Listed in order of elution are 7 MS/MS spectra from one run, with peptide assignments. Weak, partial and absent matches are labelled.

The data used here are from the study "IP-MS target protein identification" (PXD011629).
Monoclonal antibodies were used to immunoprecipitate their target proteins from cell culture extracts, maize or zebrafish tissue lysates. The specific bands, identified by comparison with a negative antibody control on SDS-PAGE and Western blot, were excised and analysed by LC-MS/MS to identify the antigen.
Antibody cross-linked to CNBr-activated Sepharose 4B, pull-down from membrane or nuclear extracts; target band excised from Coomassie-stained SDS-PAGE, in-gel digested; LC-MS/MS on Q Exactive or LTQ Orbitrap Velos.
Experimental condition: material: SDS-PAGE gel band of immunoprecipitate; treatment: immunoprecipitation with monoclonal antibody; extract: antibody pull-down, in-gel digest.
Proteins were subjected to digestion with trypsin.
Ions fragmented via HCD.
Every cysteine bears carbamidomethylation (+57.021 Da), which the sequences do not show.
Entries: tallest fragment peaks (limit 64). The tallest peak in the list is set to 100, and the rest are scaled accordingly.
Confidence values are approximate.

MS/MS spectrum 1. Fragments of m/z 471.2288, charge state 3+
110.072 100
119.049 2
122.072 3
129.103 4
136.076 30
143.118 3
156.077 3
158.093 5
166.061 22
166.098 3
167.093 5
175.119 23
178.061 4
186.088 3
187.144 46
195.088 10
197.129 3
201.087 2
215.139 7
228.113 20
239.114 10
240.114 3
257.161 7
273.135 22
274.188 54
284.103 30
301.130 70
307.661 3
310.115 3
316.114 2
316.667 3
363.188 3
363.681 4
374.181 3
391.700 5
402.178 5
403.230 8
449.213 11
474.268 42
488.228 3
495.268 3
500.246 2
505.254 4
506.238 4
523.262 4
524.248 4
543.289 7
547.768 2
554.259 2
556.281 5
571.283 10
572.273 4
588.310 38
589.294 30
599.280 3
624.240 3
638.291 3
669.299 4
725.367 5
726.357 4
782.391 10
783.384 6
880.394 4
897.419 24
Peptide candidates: not identified
Part of the spectrum fits: YHTINGHNAEVR, 3+, precursor 470.90. Ions: y1 (175.119); y2 (274.188); b2 (301.130); b3 (402.178); y3 (403.230); y4 (474.268); y5 (588.310); y6 (725.367); y7 (782.391)

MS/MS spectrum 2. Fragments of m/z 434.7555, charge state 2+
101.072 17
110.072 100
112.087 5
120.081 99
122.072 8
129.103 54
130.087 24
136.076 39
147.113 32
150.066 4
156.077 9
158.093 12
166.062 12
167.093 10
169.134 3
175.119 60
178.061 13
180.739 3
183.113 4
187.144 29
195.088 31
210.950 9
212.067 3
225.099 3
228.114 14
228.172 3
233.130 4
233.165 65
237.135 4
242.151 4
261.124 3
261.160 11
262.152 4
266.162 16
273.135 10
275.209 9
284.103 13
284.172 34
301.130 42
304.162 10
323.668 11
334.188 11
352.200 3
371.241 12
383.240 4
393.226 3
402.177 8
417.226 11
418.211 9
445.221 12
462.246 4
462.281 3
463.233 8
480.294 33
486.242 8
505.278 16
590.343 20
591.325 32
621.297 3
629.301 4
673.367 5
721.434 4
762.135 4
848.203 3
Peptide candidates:
1. FLQPVHK: 95%
Modifications: none; Chemical formula: C42H65N11O9; Calculated monoisotopic mass: 867.4967 Da; Error: -0.3 ppm; Matched intensity: 52%; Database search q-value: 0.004
Peak identities: y1 (147.113); y2 (284.172); y3 (383.240); y4 (480.294); y6 (721.434); b2 (261.160); y1-H2O (129.103); y1-NH3 (130.087); y2-H2O (266.162); y4-H2O (462.281); y5-NH3 (591.325); a2 (233.165); internal VH (237.135); internal LQ (242.151); internal PVH (334.188); internal QPVH (462.246); immonium Q (101.072); immonium H (110.072); immonium F (120.081)

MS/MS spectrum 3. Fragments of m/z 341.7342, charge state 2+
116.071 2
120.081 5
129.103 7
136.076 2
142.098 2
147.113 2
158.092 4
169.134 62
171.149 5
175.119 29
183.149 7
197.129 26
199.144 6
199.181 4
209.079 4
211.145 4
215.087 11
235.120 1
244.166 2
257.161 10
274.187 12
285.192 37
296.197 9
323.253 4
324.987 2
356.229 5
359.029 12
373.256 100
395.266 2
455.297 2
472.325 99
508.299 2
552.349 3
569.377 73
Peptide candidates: no confident match

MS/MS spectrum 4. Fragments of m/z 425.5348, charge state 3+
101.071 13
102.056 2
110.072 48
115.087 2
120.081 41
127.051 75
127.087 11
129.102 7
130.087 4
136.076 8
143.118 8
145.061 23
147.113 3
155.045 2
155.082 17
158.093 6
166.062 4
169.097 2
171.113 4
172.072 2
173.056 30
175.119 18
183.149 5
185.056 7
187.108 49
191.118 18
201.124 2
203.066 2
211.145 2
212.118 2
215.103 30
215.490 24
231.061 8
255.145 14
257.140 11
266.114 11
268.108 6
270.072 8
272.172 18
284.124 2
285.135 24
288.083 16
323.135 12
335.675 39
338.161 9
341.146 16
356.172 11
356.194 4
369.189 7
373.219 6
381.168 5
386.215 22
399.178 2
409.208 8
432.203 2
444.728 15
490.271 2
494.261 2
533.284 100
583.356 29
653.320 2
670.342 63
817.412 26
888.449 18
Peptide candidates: unassigned

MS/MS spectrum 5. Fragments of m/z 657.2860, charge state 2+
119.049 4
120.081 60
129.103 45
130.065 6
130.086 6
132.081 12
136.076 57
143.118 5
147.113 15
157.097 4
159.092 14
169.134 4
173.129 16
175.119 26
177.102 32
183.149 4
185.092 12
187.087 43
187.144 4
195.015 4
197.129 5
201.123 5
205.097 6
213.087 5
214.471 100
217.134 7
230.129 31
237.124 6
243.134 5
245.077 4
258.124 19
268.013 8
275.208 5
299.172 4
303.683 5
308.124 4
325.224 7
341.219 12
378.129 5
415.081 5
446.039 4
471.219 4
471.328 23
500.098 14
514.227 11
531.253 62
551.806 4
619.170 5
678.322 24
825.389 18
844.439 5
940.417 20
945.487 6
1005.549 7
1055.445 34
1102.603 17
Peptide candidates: unknown

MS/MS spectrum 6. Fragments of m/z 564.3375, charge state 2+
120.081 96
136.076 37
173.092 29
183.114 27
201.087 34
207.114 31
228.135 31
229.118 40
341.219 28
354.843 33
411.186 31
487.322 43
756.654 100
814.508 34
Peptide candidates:
1. EALDVLGAVLK: 85%
Modifications: none; Chemical formula: C51H90N12O16; Calculated monoisotopic mass: 1126.6598 Da; Error: +0.6 ppm; Matched intensity: 39%; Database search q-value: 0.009; From protein: Small ribosomal subunit protein mS27 (MRPS27, Q92552)
Peak identities: y5 (487.322); y8 (814.508); b2 (201.087); b4-H2O (411.186); a2 (173.092); internal GAV (228.135); internal VLGA (341.219)

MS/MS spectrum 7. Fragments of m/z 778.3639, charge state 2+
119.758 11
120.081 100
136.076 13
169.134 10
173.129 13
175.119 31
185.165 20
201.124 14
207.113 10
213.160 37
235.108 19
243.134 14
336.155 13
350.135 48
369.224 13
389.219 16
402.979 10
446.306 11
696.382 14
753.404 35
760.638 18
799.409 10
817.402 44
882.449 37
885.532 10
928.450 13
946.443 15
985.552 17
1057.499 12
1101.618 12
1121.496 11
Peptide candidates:
1. SDFFLEGPFM[Oxidation]PPR: 70%
Peak identities: y1 (175.119); y3 (369.224); y7 (817.402); y8 (946.443); b3 (350.135); y6-CH4SO (696.382); y7-CH4SO (753.404); y8-CH4SO (882.449); internal LE (243.134); immonium F (120.081)